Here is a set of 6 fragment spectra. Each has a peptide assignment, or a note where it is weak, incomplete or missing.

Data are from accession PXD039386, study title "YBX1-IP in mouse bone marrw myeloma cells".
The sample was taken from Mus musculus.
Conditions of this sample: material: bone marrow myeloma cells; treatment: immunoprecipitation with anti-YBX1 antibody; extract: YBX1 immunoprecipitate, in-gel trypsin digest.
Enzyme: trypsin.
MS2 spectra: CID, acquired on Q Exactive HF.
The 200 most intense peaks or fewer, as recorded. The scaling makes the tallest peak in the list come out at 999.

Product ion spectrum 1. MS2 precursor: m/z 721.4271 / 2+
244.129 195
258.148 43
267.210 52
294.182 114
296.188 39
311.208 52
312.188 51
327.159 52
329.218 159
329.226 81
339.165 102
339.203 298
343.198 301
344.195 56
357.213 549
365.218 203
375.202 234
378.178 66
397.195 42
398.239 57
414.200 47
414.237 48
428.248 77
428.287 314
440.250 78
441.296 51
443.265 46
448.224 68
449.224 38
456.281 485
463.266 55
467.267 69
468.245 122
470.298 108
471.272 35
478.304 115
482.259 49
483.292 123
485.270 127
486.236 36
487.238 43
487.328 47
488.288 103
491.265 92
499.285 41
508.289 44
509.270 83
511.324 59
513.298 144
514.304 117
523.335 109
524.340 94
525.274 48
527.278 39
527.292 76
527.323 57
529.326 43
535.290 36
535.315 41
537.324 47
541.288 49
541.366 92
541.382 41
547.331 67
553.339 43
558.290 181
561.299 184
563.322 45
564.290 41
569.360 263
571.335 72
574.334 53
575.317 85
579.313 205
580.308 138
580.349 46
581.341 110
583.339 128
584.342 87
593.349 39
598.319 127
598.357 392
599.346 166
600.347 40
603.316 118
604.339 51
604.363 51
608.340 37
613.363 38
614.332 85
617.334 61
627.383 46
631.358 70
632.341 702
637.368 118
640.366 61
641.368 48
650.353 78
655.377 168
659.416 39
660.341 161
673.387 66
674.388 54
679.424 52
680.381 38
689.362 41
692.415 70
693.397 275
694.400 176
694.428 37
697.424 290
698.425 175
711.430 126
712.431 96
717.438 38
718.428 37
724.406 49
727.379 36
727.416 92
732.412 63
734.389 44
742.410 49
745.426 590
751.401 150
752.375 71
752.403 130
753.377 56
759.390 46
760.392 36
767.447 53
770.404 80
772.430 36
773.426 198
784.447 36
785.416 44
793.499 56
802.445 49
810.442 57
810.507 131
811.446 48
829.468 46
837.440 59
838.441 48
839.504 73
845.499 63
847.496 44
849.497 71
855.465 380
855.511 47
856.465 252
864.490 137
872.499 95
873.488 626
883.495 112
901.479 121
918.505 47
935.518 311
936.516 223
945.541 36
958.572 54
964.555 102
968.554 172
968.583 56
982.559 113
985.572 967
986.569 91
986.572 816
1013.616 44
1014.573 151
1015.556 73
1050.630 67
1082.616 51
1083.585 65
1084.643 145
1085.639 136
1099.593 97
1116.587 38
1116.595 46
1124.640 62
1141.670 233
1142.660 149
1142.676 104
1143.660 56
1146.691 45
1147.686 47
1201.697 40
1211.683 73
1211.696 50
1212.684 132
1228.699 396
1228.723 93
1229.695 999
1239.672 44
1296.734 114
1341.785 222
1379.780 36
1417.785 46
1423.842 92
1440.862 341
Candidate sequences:
1) VISGVLQLGN(-17.03)IAFK: 0.75
Fragment assignments: 294.182 y2, 365.218 y3, 478.304 y4, 575.317 y5, 632.341 y6, 745.426 y7, 873.488 y8, 1229.695 y12, 357.213 b4, 456.281 b5, 569.360 b6, 697.424 b7, 810.507 b8, 964.555 b10, 558.290 y5-17, 485.270 y9-17(2+), 563.322 y11-17(2+), 1211.683 y12-18, 339.203 b4-18, 679.424 b7-18, 329.218 a4, 428.287 a5, 244.129 internal-SGV, 339.165 internal-GN(-17.03)IA, 398.239 internal-GVLQ, 698.425 b7 13C

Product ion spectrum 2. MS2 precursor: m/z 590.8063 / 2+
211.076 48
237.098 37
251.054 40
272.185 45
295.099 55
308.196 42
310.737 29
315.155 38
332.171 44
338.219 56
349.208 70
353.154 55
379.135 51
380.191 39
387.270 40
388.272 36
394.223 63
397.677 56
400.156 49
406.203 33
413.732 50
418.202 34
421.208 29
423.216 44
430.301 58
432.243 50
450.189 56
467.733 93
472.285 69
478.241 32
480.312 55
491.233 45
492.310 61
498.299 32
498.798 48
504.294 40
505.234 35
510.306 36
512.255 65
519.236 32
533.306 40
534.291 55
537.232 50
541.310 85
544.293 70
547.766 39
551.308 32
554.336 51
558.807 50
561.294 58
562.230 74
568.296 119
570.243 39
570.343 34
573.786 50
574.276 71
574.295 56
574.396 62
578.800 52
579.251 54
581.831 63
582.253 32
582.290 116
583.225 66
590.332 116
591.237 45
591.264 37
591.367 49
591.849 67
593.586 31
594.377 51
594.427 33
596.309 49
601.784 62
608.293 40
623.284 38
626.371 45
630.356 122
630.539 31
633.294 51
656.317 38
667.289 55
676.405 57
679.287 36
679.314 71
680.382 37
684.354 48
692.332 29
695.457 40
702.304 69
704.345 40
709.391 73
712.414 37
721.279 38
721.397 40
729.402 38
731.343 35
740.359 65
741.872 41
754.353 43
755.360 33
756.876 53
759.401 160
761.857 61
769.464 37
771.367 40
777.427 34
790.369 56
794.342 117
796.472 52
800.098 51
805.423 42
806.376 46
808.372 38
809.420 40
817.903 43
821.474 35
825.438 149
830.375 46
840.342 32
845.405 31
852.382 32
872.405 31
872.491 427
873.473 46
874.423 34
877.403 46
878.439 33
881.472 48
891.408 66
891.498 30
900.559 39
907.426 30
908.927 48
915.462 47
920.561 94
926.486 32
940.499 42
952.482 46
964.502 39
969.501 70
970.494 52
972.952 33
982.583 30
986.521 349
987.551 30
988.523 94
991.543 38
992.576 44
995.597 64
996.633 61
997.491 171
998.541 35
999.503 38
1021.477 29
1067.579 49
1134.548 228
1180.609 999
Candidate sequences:
1) H(+57.02)NLEQDLVR: 0.60
2) (+57.02)-HNLEQDLVR: 0.30
Same sequence; the site is what is uncertain.
Fragment assignments for the first candidate: 387.270 y3, 630.356 y5, 759.401 y6, 872.491 y7, 986.521 y8, 679.314 b5, 794.342 b6, 397.677 b6(2+), 907.426 b7, 969.501 y8-17, 394.223 a3, 582.290 parent-17(2+), 1180.609 parent

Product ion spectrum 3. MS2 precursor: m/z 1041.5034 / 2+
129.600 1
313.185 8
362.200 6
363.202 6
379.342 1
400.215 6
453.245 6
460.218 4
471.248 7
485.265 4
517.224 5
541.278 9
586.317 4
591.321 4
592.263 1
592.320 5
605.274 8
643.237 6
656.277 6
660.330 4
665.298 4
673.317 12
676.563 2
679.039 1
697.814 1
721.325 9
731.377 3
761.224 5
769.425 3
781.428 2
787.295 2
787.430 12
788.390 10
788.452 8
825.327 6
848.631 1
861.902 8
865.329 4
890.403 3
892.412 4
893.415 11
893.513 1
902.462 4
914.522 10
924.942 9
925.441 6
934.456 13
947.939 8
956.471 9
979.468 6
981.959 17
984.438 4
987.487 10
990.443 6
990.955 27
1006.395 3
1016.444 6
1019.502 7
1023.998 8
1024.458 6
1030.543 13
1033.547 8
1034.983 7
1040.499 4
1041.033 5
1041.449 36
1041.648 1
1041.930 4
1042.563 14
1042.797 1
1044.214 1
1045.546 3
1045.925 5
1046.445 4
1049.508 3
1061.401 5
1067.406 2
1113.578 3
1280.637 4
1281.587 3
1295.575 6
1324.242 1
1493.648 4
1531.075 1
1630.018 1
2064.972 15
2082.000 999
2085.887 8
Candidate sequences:
1) (+57.02)-LQTASDESYKDPTNIQSK: 0.30
Fragment assignments: 362.200 y3, 787.430 y7, 902.462 y8, 1030.543 y9, 1280.637 y11, 892.412 y16(2+), 400.215 b3, 471.248 b4, 673.317 b6, 1295.575 b11, 1493.648 b13, 924.942 b16(2+), 769.425 y7-18, 947.939 y17-17(2+), 453.245 b4-18, 656.277 b6-17, 2082.000 parent, 925.441 b16(2+) 13C

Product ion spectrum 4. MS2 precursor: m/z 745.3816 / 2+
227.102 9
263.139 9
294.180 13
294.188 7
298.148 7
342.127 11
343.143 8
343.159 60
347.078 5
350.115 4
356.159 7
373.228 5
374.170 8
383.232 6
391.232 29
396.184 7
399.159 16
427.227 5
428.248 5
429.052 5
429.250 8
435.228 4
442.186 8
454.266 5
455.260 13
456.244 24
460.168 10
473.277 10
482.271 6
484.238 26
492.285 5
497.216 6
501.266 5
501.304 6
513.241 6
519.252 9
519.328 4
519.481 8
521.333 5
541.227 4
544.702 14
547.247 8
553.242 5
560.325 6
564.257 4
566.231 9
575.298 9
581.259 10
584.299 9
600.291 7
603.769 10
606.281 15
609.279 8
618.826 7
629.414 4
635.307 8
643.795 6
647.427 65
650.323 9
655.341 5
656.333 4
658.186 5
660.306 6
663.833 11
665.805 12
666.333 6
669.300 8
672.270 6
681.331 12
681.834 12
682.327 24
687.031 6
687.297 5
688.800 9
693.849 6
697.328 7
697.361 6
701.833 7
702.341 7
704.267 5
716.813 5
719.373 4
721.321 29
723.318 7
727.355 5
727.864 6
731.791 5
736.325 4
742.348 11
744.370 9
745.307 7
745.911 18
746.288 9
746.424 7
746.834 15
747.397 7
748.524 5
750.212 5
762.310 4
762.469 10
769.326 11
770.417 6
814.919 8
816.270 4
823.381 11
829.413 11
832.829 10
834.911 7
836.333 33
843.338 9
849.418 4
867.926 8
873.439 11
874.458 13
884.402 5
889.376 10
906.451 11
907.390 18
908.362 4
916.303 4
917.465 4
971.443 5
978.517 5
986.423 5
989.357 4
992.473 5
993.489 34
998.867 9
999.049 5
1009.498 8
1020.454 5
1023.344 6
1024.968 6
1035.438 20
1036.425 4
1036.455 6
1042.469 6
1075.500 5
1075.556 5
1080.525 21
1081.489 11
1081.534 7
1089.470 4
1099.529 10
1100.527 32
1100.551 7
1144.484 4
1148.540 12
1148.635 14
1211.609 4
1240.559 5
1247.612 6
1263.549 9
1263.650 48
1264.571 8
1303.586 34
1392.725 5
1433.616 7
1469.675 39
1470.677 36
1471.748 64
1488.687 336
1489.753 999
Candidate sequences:
1) PEDGLSEDKKPFK: 0.75
Fragment assignments: 294.180 y2, 391.232 y3, 519.328 y4, 647.427 y5, 978.517 y8, 1148.635 y10, 1263.650 y11, 227.102 b2, 342.127 b3, 843.338 b8, 1099.529 b10, 874.458 y7-17, 581.259 b6-18, 1489.753 parent

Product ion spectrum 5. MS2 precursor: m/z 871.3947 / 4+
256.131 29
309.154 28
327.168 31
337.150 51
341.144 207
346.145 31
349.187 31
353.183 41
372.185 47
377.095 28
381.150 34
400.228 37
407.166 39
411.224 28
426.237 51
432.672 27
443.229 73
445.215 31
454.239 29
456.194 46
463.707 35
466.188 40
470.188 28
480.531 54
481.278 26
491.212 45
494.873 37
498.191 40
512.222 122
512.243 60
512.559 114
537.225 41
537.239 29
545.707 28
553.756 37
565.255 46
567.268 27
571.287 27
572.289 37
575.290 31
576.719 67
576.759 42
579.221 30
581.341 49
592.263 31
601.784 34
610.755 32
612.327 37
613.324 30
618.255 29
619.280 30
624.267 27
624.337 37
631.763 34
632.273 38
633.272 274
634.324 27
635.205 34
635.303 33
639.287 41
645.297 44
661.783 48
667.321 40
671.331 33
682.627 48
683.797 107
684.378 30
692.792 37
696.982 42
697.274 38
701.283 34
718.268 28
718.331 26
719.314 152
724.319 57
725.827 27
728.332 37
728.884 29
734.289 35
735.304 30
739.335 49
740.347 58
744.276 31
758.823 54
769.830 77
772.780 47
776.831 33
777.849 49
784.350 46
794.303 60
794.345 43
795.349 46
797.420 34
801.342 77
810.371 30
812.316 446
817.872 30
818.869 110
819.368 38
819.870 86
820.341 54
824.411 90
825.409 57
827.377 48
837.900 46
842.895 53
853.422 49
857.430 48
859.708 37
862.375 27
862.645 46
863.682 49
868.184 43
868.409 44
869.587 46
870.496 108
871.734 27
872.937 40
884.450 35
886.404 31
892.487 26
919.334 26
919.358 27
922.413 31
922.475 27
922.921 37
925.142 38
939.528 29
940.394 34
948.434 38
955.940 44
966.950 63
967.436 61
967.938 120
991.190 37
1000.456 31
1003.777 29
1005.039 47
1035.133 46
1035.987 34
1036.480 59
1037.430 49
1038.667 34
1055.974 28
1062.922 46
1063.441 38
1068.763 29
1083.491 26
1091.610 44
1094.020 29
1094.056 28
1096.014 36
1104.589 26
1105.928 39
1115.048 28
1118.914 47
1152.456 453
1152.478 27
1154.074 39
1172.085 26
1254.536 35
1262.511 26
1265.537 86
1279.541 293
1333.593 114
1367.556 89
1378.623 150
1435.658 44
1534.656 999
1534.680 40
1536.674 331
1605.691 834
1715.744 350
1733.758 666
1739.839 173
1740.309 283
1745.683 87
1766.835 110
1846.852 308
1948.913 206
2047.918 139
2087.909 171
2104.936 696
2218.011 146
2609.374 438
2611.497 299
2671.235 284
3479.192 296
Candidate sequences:
1) AN(+0.98)GHSTDQPQDLLGNSLQAPASPSSSTSSHC(+57.02)SSR: 0.75
Fragment assignments: 349.187 y3, 820.341 y7, 1279.541 y12, 683.797 y13(2+), 456.194 y13(3+), 719.314 y14(2+), 1534.656 y15, 512.222 y15(3+), 1605.691 y16, 1733.758 y17, 1846.852 y18, 967.436 y19(2+), 645.297 y19(3+), 2047.918 y20, 2104.936 y21, 2218.011 y22, 2671.235 y26, 381.150 b4, 812.316 b8, 1037.430 b10, 1152.456 b11, 1265.537 b12, 633.272 b12(2+), 1378.623 b13, 1435.658 b14, 718.331 b14(2+), 818.869 b16(2+), 1948.913 b19, 491.212 y4-18, 1262.511 y12-17, 631.763 y12-17(2+), 758.823 y15-18(2+), 794.345 y16-18(2+), 1715.744 y17-18, 2087.909 y21-17, 794.303 b8-18, 624.267 b12-18(2+), 1094.020 b22-17(2+), 256.131 internal-PAS, 327.168 internal-APAS, 341.144 internal-DQP, 353.183 internal-PASP, 372.185 internal-LGNS, 443.229 internal-NSLQ, 624.337 internal-PQDLLG, 512.559 y15(3+) 13C, 819.368 b16(2+) 13C, 967.938 y19(2+) 13C

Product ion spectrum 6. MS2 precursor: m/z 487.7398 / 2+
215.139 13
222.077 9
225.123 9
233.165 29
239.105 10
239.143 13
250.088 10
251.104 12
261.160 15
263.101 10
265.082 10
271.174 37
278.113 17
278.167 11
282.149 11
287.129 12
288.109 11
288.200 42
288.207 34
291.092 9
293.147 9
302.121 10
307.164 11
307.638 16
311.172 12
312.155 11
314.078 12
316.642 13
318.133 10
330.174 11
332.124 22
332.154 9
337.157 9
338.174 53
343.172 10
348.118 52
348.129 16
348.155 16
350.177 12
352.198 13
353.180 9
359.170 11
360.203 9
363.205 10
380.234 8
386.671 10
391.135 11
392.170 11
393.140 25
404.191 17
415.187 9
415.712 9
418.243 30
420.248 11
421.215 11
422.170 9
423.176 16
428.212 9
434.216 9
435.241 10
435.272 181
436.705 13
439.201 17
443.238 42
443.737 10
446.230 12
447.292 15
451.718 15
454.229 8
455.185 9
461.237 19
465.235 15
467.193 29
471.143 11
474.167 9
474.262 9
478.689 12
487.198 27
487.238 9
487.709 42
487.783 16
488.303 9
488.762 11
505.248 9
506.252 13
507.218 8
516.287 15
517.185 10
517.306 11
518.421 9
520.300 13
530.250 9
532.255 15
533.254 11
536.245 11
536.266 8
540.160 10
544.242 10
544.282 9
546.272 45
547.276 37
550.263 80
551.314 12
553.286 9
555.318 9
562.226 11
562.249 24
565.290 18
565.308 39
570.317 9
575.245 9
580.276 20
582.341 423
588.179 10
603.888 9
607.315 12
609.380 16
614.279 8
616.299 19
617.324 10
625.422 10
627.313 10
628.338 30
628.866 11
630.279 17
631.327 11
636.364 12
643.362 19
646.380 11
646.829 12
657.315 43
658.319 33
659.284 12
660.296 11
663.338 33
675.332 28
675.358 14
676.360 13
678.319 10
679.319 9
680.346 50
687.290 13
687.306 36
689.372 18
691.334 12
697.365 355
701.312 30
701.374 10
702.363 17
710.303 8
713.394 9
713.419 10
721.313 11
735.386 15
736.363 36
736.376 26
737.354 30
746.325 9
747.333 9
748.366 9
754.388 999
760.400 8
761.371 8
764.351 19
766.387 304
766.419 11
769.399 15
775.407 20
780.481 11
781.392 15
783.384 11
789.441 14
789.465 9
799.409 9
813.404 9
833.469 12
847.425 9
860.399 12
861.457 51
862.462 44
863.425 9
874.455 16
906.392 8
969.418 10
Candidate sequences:
1) (+57.02)-YGDFFIR: 0.85
Fragment assignments: 288.200 y2, 435.272 y3, 582.341 y4, 697.365 y5, 754.388 y6, 278.113 b2, 393.140 b3, 271.174 y2-17, 418.243 y3-17, 565.308 y4-17, 680.346 y5-17, 736.376 y6-18, 737.354 y6-17, 233.165 internal-FI-28, 261.160 internal-FI, 263.101 internal-DF, 467.193 internal-GDFF